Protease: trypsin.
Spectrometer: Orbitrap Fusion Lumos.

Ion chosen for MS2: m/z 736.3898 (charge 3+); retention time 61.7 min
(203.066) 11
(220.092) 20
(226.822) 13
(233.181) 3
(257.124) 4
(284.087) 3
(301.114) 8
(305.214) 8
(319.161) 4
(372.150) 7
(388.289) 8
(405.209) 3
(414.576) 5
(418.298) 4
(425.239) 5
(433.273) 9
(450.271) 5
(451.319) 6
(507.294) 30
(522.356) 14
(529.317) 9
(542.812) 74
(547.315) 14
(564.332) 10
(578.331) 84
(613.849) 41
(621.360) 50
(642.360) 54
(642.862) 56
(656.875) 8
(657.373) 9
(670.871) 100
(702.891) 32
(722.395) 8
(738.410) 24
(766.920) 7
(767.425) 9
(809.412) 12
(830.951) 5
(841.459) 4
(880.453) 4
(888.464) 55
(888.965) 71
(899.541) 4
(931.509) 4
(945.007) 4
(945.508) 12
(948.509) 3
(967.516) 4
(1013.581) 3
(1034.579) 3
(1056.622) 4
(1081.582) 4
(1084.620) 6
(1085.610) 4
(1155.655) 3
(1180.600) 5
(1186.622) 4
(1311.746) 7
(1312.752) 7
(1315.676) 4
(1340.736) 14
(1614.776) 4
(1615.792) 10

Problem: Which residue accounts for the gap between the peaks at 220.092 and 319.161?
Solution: The peaks are 99.069 apart, matching valine (V) with residue mass 99.068.

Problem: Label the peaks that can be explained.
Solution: y2 +SN (220.092), y3 +V (319.161), b2 +(tmtpro)-GA (433.273), b3 +N (547.315), b5 +FD (809.412), b6++ +K(tmtpro) (621.360), b7++ +Y (702.891), b8++ +A (738.410), b9++ +G (766.920), b10++ +Q (830.951), b11++ +D (888.464), b12++ +I (945.007), y2-NH3 (203.066), AGQ internal (257.124), GQD internal (301.114), AGQD internal (372.150), tag ion (305.214), b9++ isotope (767.425), b11++ isotope (888.965)

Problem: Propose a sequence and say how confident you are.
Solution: (tmtpro)-GANFDK(tmtpro)YAGQDIVSN (99%)

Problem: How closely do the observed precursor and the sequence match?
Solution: That is an error of -1.8 ppm, since the calculated m/z is 736.3911.

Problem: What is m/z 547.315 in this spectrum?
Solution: Ion: b3. m/z: 547.315. Corresponds to the first 3 residues (GAN), charge 1+.

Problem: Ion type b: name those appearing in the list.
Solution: b2, b3, b5, b6, b7, b8, b9, b10, b11 and b12.